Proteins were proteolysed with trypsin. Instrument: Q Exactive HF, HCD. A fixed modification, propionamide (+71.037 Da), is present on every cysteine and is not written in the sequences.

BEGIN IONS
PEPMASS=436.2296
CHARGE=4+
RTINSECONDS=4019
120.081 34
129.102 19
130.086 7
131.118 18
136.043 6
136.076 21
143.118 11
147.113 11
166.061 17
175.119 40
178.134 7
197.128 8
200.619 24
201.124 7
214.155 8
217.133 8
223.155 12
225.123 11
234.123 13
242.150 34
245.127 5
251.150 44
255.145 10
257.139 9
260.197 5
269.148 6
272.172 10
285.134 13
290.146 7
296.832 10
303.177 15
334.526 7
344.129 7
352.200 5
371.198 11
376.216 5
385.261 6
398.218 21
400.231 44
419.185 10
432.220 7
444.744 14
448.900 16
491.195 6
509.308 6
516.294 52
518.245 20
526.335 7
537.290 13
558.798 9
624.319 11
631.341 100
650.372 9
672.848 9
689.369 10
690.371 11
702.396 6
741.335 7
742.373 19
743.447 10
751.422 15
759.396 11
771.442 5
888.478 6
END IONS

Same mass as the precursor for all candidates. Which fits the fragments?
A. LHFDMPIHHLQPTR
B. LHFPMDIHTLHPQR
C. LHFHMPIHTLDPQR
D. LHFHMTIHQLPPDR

Which one? B, LHFPMDIHTLHPQR.

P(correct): 0.99
Ions assigned: [(120.081, "imm. F"), (175.119, "y1"), (200.619, "y3(2+)"), (223.155, "a2"), (251.150, "b2"), (269.148, "y4(2+)"), (296.832, "y7(3+)"), (303.177, "y2"), (334.526, "y8(3+)"), (344.129, "PMD internal"), (352.200, "IHT internal"), (376.216, "y6(2+)"), (398.218, "b3"), (400.231, "y3"), (444.744, "y7(2+)"), (448.900, "y11(3+)"), (491.195, "FPMD internal"), (537.290, "y4"), (558.798, "y9(2+)"), (624.319, "y10(2+)"), (650.372, "y5"), (672.848, "y11(2+)"), (741.335, "b6"), (751.422, "y6"), (888.478, "y7")]